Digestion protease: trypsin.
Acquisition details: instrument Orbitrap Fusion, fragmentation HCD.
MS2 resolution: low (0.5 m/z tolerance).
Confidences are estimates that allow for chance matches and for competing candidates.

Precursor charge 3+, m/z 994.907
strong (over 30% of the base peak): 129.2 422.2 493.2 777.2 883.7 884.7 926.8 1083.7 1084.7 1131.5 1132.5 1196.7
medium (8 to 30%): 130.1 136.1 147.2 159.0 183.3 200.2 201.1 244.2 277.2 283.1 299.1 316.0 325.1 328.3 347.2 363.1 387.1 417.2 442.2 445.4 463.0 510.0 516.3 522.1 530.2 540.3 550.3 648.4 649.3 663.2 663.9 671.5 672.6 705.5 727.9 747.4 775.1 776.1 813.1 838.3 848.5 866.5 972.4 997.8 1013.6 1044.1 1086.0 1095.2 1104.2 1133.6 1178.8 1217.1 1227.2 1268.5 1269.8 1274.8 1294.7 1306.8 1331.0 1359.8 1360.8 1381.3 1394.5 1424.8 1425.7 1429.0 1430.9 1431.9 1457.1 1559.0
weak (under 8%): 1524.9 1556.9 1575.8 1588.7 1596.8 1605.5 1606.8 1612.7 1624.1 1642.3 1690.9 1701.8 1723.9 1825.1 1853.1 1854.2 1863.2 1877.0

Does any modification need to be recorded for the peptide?
No reportable modification.

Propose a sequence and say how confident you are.
1) ADEAYLIGKGLPPVQAYLSIPDIIKVAK: 0.99

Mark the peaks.
129.2 y1-H2O, 136.1 imm(Y), 147.2 y1, 200.2 y2-H2O, 316.0 b3, 387.1 b4, 445.4 y4, 510.0 b10^2, 550.3 b5, 663.2 b6 or b13^2, 671.5 y6, 777.2 b15^2, 866.5 y24^3 or y8-NH3, 883.7 y8, 884.7 y8 isotope, 926.8 y17^2, 1083.7 y10, 1084.7 y10 isotope, 1104.2 y21^2, 1131.5 b11, 1132.5 b11 isotope, 1178.8 y11-H2O, 1196.7 y11, 1217.1 y23^2, 1269.8 b24^2, 1359.8 y12, 1360.8 y12 isotope, 1424.8 b14, 1425.7 b14 isotope, 1430.9 y13, 1431.9 y13 isotope, 1524.9 a15, 1559.0 y14, 1624.1 b16

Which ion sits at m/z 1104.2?
Peak m/z 1104.2 -> y21^2: the last 21 residues (GKGLPPVQAYLSIPDIIKVAK), charge 2+.

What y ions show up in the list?
y1, y4, y6, y8, y10, y11, y12, y13, y14, y17, y21 and y23.